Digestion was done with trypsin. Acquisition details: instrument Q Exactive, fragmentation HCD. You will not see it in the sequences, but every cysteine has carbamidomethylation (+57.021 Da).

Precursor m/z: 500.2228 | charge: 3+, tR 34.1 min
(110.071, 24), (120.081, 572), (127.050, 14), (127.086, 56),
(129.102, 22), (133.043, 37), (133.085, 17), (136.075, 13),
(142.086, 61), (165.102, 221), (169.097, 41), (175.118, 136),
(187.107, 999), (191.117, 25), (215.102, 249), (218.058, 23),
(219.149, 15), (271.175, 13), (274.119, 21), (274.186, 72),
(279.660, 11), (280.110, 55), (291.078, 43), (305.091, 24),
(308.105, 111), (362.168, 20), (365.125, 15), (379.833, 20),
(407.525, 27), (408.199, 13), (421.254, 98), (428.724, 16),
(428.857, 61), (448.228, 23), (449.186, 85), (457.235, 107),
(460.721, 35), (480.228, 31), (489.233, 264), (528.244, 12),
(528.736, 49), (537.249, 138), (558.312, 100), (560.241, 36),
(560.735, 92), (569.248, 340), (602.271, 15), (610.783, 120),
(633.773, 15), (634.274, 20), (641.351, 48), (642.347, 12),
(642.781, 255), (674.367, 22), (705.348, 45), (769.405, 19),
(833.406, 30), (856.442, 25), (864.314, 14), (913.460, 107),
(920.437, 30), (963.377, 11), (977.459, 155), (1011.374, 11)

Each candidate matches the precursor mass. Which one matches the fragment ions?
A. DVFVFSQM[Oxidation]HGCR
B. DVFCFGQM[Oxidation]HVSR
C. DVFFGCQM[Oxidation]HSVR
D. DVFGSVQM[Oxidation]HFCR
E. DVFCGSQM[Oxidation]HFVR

Answer: E

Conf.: very high, 99%
Fragment annotation: 110.071 is immonium H, 120.081 is immonium F, 133.043 is immonium C(cam), 175.118 is y1, 187.107 is a2, 215.102 is b2, 218.058 is internal CG, 274.186 is y2, 279.660 is y4^2, 280.110 is internal FC-28, 305.091 is internal CGS, 308.105 is internal FC, 362.168 is b3, 365.125 is internal FCG, 379.833 is y9^3, 421.254 is y3, 428.724 is y7-64^2, 428.857 is y10^3, 457.235 is y8-64^2, 460.721 is y7^2, 480.228 is y8-18^2, 489.233 is y8^2, 537.249 is y9-64^2, 558.312 is y4, 560.241 is y9-18^2, 560.735 is y9-17^2, 569.248 is y9^2, 610.783 is y10-64^2, 633.773 is y10-18^2, 634.274 is y10-17^2, 641.351 is y5-64, 642.781 is y10^2, 705.348 is y5, 769.405 is y6-64, 833.406 is y6, 856.442 is y7-64, 913.460 is y8-64, 920.437 is y7, 977.459 is y8